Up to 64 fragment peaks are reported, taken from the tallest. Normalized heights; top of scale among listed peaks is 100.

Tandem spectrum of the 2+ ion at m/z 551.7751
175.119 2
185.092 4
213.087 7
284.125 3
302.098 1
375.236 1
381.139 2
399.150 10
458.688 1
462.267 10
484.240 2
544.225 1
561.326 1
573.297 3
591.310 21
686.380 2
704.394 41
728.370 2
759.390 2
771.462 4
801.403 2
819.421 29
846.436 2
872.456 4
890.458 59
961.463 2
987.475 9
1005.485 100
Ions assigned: 175.119 y1 +R; 375.236 y3 +TV; 462.267 y4 +S; 591.310 y5 +E; 704.394 y6 +I; 819.421 y7 +D; 890.458 y8 +A; 1005.485 y9 +D; 213.087 b2 +PD; 284.125 b3 +A; 399.150 b4 +D; 573.297 y5-H2O; 686.380 y6-H2O; 987.475 y9-H2O; 381.139 b4-H2O; 185.092 a2; 302.098 internal DAD
First choice: PDADIESTVR (prob. 0.99)
Modifications: none | Elemental formula: C45H75N13O19 | Calculated monoisotopic mass: 1101.5302 Da | Matched intensity: 93% | Cleavages seen: 8 of 9 | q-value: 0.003 | Source protein: methylmalonate-semialdehyde dehydrogenase (CoA acylating) (PPAR00522_LOCUS416, A0A7S0UIT6) | Residues: 303-312 | Order not shown by the fragments: T8-V9

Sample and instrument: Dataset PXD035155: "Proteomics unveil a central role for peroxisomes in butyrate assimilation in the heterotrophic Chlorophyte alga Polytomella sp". Species sampled: Polytomella sp. SAG 198.80. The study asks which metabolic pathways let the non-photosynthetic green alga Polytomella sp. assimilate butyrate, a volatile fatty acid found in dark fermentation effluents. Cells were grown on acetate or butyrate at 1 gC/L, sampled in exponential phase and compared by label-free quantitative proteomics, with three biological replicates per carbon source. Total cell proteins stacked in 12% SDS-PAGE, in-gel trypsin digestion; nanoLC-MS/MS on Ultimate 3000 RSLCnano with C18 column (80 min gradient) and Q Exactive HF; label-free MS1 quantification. Sample details: strain: SAG 198.80; material: cells; medium: HBP medium with butyrate (1 gC/L); time: exponential growth phase. Enzyme: trypsin. Instrument: Q Exactive HF.